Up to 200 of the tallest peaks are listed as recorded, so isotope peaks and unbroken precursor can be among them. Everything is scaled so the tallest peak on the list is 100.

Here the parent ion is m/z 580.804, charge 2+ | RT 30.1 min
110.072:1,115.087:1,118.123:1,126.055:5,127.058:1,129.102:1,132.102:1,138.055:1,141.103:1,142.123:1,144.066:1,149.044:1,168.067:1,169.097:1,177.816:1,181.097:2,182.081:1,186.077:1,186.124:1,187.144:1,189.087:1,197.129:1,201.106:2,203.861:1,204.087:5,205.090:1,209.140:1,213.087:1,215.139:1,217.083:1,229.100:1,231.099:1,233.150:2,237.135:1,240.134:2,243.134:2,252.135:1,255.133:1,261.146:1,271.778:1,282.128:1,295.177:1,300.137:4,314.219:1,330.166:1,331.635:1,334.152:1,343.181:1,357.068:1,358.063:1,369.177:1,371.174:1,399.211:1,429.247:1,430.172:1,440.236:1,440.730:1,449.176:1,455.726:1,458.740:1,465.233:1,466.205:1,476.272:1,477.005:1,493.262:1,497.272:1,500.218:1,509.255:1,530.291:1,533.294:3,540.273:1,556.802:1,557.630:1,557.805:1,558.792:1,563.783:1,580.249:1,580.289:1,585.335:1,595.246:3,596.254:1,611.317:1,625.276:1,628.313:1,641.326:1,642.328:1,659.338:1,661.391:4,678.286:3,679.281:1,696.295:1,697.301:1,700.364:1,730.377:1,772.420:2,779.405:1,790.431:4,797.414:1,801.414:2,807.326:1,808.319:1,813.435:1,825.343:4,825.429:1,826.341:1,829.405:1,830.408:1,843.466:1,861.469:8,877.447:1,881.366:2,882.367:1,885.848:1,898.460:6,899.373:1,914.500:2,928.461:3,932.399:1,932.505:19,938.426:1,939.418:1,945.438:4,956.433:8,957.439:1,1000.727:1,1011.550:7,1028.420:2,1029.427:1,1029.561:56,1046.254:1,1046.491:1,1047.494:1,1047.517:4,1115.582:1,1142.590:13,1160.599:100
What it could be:
* MPAAEKGKDTL (0.99)
Calculated mass: 1159.5907 Da
Bond coverage: 10 of 10
Protein's organism: Homo sapiens
Peaks accounted for:
- 132.102: y1
- 201.106: a2
- 215.139: y2-H2O
- 229.100: b2
- 233.150: y2
- 240.134: internal PAA
- 282.128: b3-H2O
- 300.137: b3
- 314.219: internal KGK
- 330.166: y3-H2O
- 343.181: a4
- 369.177: internal PAAE
- 371.174: b4
- 429.247: internal KGKD
- 455.726: b9-H2O++
- 476.272: y4
- 497.272: internal PAAEK
- 500.218: b5
- 533.294: y5
- 628.313: b6
- 661.391: y6
- 772.420: y7-H2O
- 790.431: y7
- 813.435: b8
- 843.466: y8-H2O
- 861.469: y8
- 914.500: y9-H2O
- 928.461: b9
- 932.505: y9
- 1011.550: y10-H2O
- 1029.561: y10
- 1160.599: prec

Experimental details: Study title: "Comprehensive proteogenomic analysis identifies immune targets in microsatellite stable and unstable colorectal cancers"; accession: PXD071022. In terms of species, the sample is from Homo sapiens. Sample conditions: material: primary tumor tissue (rectum); clinical group: rectum adenocarcinoma; extract: HLA class I peptides (W6/32 immunoprecipitation). Protease: none. Instrument of acquisition: Orbitrap Ascend.